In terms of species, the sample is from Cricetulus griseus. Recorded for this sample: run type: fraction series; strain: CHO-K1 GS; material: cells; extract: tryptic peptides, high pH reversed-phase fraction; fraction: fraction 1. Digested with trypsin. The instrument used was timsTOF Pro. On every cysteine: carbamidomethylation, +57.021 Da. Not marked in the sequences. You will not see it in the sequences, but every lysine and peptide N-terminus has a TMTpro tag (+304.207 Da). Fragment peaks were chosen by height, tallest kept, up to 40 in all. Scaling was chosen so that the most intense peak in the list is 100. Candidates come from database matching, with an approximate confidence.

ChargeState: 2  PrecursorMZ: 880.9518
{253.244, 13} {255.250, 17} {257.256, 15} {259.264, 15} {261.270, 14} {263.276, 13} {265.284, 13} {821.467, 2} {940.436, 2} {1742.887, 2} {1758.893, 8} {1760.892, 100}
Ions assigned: [(821.467, "y5"), (940.436, "b6"), (1760.892, "precursor")]
Interpretation: SGTECTPGESK (weak)
Neutral mass: 1759.889 Da